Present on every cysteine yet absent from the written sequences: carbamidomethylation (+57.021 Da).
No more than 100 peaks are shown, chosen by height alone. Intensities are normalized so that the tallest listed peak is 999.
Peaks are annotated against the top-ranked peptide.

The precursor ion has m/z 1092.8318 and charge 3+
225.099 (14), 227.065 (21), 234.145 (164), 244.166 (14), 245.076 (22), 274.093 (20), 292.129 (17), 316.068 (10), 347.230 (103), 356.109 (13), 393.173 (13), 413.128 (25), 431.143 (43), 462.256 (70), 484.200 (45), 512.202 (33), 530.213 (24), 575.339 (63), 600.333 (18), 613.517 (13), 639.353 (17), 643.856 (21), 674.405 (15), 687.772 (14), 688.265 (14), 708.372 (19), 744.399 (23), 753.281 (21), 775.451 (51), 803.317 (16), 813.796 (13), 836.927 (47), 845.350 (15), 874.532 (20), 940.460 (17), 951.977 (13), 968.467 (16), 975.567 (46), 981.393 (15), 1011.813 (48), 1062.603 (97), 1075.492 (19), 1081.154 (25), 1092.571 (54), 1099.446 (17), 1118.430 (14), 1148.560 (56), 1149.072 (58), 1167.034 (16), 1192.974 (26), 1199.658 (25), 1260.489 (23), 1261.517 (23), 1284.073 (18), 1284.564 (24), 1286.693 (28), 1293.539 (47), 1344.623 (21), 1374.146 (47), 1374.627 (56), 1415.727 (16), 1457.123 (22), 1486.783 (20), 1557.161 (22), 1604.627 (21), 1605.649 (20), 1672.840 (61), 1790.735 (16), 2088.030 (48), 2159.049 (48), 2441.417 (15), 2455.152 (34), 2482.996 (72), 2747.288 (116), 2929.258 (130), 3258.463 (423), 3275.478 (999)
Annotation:
y2+: 234.145
y3+: 347.230
y4+: 462.256
y5+: 575.339
y6+: 674.405
y7+: 775.451
y8+: 874.532
y9+: 975.567
y10+: 1062.603
y11+: 1199.658
y11++: 600.333
y12+: 1286.693
y12++: 643.856
y13+: 1415.727
y13++: 708.372
y14+: 1486.783
y16+: 1672.840
y16++: 836.927
y18++: 951.977
y20+: 2088.030
y21+: 2159.049
y22++: 1148.560
y25+: 2747.288
y25++: 1374.146
b2+: 245.076
b4+: 431.143
b5+: 530.213
b9+: 1118.430
b11+: 1260.489
b12++: 687.772
b13++: 753.281
b14+: 1604.627
b16+: 1790.735
y24-NH3++: 1284.073
b2-H2O+: 227.065
b3-H2O+: 356.109
b4-H2O+: 413.128
b5-H2O+: 512.202
b7-H2O+: 803.317
b20-NH3++: 1099.446
b22-H2O++: 1192.974
b24-NH3++: 1293.539
b27-NH3++: 1457.123
b29-NH3++: 1557.161
internal SH: 225.099
internal YQ: 292.129
y24-NH3++ M+1: 1284.564
Leading candidate: EDEGVYQCHAANMVGEAESHSTVTVLDLSK
Est. probability: 99%
Modifications: only the fixed ones
Chemical formula: C136H214N38O52S2
Monoisotopic mass: 3275.4711 Da
Error: +0.8 ppm
Bond coverage: 23 of 29
Protein: Insulin-like growth factor-binding protein-like 1 (IGFBPL1, Q8WX77)
Position in protein: 236-265
Species: Homo sapiens
Neutral mass: 3275.474 Da
Residues the ladder does not order: E1-D2, E3-G4, Y6-C8, G15-E16, S29-K30

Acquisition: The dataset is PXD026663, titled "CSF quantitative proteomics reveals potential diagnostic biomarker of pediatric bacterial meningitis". Sample source (organism): Homo sapiens. Enzyme used for proteolysis: trypsin. Note that the instrument was Q Exactive. Fragments with a clear isotope pattern were recalculated as singly charged ions.